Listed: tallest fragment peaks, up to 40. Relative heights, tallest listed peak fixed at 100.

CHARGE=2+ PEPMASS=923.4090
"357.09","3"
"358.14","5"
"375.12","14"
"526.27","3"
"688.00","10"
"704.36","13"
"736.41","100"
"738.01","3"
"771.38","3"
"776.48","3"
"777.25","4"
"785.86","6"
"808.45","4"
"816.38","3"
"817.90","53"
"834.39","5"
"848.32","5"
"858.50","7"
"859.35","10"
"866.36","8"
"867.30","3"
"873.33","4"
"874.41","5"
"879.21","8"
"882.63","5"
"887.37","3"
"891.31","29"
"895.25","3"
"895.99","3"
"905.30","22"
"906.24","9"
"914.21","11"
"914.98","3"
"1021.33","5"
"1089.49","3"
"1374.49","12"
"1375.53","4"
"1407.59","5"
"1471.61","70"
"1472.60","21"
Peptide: NPYPPQQYSSFQM(+15.99)DK
Posterior probability: 0.99
Formula: C82H116N20O27S | Calculated monoisotopic mass: 1844.8039 Da | Share of listed intensity explained: 68% | Bond coverage: 7 of 14 | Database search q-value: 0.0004 | Residues whose order the peaks leave open: P5-Q7, S10-K15
Fragment ions: 357.09 b3-H2O | 358.14 b3-NH3 | 375.12 b3 | 688.00 y11++ | 736.41 y12++ | 771.38 y6 | 808.45 b7-NH3 | 817.90 y13++ | 858.50 y7 | 866.36 y14++ | 914.21 precursor-H2O++ | 1021.33 y8 | 1374.49 y11 | 1375.53 y11 M+1 | 1471.61 y12 | 1472.60 y12 M+1

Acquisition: The sample: run type: standard; material: synthetic tryptic peptide pool. The measurements used Orbitrap Fusion ETD as the mass spectrometer and CID for fragmentation. Expect fragment mass errors of up to 0.5 m/z. Origin: chemical peptide synthesis.